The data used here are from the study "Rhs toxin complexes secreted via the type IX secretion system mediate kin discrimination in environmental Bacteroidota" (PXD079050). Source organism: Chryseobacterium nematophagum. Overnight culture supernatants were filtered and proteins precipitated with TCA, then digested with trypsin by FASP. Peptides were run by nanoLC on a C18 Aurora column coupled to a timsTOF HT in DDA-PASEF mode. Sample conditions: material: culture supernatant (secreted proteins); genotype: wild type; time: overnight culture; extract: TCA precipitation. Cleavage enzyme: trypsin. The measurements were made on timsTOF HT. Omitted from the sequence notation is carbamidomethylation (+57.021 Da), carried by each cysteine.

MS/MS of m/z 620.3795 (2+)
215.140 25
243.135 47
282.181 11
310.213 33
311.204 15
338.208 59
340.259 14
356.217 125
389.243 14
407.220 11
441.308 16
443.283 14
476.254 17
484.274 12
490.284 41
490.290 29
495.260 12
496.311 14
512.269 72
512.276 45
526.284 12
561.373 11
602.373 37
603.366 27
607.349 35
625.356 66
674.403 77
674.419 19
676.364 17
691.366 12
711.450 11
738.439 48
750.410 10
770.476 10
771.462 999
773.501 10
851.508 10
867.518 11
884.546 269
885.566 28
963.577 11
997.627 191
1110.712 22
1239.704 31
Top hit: ELILPALTQ[Deamidated]IK (prob. 95%)
PTMs: deamidation on Q9
Error: -3.3 ppm
Matched intensity: 80%
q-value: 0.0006
Order not shown by the fragments: Q9-K11
Peak assignments: 215.140 (a2+) | 243.135 (b2+) | 282.181 (internal-LPA) | 338.208 (b3-H2O+) | 340.259 (internal-LIL) | 356.217 (b3+) | 389.243 (y3+) | 490.284 (y4+) | 512.269 (internal-PALTQ[Deamidated]) | 603.366 (y5+) | 625.356 (internal-PALTQ[Deamidated]I) | 674.403 (y6+) | 771.462 (y7+) | 851.508 (b8+) | 867.518 (y8-NH3+) | 884.546 (y8+) | 997.627 (y9+) | 1110.712 (y10+)